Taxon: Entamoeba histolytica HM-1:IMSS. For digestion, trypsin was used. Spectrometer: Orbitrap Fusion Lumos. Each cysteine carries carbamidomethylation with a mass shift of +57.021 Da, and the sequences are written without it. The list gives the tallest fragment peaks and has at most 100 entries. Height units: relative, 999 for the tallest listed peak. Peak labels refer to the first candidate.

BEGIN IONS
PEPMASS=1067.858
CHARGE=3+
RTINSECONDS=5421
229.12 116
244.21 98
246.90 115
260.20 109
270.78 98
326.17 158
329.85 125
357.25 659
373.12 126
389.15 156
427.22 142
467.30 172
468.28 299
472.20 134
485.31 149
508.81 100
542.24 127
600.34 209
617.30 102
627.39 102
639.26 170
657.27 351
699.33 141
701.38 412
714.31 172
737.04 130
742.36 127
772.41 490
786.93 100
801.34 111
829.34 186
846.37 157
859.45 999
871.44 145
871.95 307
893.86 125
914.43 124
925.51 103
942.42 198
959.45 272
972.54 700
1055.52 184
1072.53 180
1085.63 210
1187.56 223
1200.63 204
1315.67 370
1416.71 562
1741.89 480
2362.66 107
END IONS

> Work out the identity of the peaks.
ion	m/z
y2 +LK	260.20
y3 +P	357.25
y4 +Q	485.31
y5 +D	600.34
y6 +T	701.38
y7 +A	772.41
y8 +S	859.45
y9 +L	972.54
y10 +L	1085.63
y12 +DD	1315.67
y13 +T	1416.71
y16 +PDL	1741.89
y16++	871.44
b2 +VE	229.12
b6	699.33
b7 +M[Oxidation]	846.37
b8 +L	959.45
b9 +I	1072.53
b10 +D	1187.56
y4-H2O	467.30
y4-NH3	468.28
b7-NH3	829.34
b8-NH3	942.42
b9-NH3	1055.52
internal PDL	326.17
internal CPD	373.12
internal DLC	389.15
internal PDLT	427.22
internal EDNL	472.20
internal PDLTD	542.24
internal PDLTDD	657.27

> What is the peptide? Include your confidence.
{"VEDNLQM[Oxidation]LIDLCPDLTDDLLSATDQPLK": 0.99}

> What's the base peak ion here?
It is y8 at m/z 859.45: the last 8 residues (SATDQPLK), charge 1+.

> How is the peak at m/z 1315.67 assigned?
The ion y12 gives the peak at m/z 1315.67; it corresponds to the last 12 residues (DDLLSATDQPLK), charge 1+.